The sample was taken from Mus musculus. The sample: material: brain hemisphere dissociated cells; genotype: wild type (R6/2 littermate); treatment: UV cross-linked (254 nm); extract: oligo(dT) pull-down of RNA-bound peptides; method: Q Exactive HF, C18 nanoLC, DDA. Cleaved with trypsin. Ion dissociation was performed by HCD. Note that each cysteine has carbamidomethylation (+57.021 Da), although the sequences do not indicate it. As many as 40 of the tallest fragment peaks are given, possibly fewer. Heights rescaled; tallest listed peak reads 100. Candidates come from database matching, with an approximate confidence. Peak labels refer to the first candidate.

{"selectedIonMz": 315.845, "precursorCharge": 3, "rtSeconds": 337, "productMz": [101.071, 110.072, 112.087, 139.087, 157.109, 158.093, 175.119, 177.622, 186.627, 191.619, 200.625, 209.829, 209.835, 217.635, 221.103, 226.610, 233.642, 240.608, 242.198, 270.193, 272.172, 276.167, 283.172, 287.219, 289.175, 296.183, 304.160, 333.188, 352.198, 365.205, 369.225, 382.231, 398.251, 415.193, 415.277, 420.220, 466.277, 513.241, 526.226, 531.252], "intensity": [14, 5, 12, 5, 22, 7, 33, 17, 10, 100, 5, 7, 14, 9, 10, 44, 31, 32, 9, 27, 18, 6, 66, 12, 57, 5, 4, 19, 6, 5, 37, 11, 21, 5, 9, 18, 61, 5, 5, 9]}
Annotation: 175.119 -> y1; 276.167 -> y2; 333.188 -> y3; 420.220 -> y4; 270.193 -> b2; 398.251 -> b3; 157.109 -> y1-H2O; 158.093 -> y1-NH3; 531.252 -> y5-NH3; 242.198 -> a2; 101.071 -> immonium Q; 112.087 -> immonium R-NH3
First choice: RLQQSGTR
Certainty: secure, 99%
PTMs: none | Elemental formula: C37H68N16O13 | Cleavages seen: 6 of 7 | From protein: UAP56-interacting factor (Fyttd1, Q91Z49) | Residues: 56-63 | Organism: Mus musculus